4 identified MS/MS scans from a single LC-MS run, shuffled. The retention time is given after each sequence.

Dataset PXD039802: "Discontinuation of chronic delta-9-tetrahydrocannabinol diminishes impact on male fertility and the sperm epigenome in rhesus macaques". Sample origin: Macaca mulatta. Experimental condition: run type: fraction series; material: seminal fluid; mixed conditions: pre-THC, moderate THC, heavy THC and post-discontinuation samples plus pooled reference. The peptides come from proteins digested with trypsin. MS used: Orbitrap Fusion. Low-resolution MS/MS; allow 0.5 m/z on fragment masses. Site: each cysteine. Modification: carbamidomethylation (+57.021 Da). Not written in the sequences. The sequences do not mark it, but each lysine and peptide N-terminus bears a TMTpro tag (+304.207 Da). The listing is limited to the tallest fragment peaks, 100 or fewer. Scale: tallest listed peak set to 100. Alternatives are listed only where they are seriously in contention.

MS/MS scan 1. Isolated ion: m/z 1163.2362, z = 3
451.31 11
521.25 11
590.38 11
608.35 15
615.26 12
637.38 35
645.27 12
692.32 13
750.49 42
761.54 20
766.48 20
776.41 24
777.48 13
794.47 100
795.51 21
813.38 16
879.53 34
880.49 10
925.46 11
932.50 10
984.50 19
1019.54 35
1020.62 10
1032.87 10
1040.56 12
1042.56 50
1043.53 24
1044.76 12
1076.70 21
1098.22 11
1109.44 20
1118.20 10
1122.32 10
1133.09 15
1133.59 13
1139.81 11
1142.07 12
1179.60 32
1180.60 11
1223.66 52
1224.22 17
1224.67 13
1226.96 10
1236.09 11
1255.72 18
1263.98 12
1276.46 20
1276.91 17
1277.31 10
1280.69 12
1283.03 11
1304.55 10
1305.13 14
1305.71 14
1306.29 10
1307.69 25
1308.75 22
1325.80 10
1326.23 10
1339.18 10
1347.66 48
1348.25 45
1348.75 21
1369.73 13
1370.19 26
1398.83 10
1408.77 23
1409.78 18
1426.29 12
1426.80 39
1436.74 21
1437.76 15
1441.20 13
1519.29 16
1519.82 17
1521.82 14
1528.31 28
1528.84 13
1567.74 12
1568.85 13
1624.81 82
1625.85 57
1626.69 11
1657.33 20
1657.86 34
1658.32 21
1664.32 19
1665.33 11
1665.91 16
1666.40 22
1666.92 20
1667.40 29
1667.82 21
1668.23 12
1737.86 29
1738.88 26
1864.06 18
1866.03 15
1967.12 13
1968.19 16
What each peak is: {"y3": 451.31, "y5": 637.38, "y6": 750.49, "y7": 879.53, "y8": 1042.56, "y9": 1179.60, "y10": 1307.69, "y11": 1436.74, "y12": 1567.74, "y13": 1624.81, "y14": 1737.86, "y15": 1866.03, "y16": 1967.12, "y17++": 1040.56, "y19++": 1133.09, "y23++": 1347.66, "b2": 521.25, "b3": 608.35, "b4": 794.47, "b6": 1019.54, "b7": 1076.70, "b9": 1280.69, "b10": 1408.77, "b11": 1521.82, "b14": 1864.06, "b14++": 932.50, "b20++": 1305.13, "b21++": 1369.73, "b22++": 1426.29, "b26++": 1657.33, "b4-H2O": 776.41, "a4": 766.48, "b3-H2O or y9++": 590.38, "b8 or b19++": 1223.66, "b4-H2O isotope": 777.48, "b4 isotope": 795.51, "y7 isotope": 880.49, "b6 isotope": 1020.62, "y8 isotope": 1043.53, "y9 isotope": 1180.60, "y10 isotope": 1308.75, "b10 isotope": 1409.78, "y11 isotope": 1437.76, "y12 isotope": 1568.85, "y13 isotope": 1625.85, "y14 isotope": 1738.88, "y16 isotope": 1968.19}
Match: ESSWPQGFGQLTQLGMEQHYELGEYIR [high, 99%]
RT: 108.7 min

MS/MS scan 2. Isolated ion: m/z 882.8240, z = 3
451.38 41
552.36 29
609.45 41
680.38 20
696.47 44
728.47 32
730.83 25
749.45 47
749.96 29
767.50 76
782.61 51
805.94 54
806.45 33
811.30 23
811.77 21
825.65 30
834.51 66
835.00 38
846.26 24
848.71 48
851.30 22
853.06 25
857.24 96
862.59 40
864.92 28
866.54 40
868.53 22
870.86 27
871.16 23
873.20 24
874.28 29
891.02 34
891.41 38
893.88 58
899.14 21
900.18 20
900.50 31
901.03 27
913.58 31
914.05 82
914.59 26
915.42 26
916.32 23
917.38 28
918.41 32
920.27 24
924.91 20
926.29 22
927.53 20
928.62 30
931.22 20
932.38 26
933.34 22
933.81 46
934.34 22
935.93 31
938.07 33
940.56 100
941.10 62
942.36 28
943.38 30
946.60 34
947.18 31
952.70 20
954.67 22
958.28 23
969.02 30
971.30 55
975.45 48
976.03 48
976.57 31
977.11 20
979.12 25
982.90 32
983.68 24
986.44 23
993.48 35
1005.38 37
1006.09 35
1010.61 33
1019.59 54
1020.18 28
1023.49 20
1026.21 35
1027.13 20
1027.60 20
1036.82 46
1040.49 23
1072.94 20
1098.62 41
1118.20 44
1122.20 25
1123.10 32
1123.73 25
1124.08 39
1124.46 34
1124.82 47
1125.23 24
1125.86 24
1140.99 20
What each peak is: {"y1": 451.38, "y2": 552.36, "y3": 609.45, "y4": 696.47, "y5": 767.50, "y6": 866.54, "y8": 1036.82, "y14++": 853.06, "b10++": 749.45, "b11++": 805.94, "b12++": 834.51, "b13++": 891.02, "b14++": 940.56, "b15++": 976.03, "b16++": 1019.59, "b18++": 1098.62}
Match: TIFLYHDSTDIGLVASGTK [high, 99%]
RT: 93.2 min

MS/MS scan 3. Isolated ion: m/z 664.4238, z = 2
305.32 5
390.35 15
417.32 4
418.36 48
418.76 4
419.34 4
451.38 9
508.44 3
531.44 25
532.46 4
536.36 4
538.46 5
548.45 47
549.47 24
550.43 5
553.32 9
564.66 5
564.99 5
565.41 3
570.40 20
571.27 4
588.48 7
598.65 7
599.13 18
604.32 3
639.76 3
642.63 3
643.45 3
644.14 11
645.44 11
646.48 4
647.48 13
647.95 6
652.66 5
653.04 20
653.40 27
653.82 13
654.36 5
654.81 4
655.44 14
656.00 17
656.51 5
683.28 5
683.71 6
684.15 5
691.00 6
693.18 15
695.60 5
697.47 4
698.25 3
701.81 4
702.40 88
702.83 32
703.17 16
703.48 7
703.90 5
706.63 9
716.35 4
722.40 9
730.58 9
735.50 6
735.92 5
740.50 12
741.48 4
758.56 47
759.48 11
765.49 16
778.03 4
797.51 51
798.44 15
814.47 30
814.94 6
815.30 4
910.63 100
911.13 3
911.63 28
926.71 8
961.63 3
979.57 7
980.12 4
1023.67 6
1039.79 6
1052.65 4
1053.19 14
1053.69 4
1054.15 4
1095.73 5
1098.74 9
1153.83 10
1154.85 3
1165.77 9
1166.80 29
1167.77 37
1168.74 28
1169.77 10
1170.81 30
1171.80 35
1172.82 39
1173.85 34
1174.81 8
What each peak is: {"y7": 740.50, "y8": 797.51, "y9": 910.63, "b1": 418.36, "b2": 531.44, "b3": 588.48, "b4": 645.44, "b5": 758.56, "b7": 926.71, "b8": 1039.79, "b9": 1153.83, "y5-NH3": 553.32, "a1": 390.35, "a5": 730.58, "y5 or b3-H2O": 570.40, "precursor-H2O++": 655.44, "b2 isotope": 532.46, "b4 isotope": 646.48, "y7 isotope": 741.48, "b5 isotope": 759.48, "y8 isotope": 798.44, "b9 isotope": 1154.85}
Match: IIGGLPALNR [high, 99%]
RT: 83.0 min

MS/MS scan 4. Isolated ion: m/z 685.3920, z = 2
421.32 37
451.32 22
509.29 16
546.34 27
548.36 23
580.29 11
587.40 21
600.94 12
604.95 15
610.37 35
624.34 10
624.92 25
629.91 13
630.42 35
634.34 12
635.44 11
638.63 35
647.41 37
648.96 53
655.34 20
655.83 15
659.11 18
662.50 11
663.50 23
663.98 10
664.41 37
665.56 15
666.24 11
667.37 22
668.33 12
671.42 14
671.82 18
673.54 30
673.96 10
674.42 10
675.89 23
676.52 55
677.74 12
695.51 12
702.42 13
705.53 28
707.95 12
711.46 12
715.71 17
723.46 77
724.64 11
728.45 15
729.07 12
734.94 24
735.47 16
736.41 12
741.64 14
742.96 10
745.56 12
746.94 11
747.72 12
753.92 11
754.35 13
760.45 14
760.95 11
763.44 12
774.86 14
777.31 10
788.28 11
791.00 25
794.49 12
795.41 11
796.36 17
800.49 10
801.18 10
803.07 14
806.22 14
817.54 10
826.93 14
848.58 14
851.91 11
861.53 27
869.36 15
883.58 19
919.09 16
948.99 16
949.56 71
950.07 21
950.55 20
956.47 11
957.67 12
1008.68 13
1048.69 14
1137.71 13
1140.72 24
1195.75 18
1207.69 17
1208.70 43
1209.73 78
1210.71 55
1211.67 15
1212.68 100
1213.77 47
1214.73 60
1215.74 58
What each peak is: {"y3": 421.32, "y5": 647.41, "y6": 760.45, "y7": 861.53, "y8": 1008.68, "b2": 509.29, "b3": 610.37, "b4": 723.46, "b6": 949.56, "b7": 1048.69, "b8": 1195.75, "precursor-H2O++": 676.52, "b4 isotope": 724.64}
Match: GFTIPEVFR [high, 99%]
RT: 94.0 min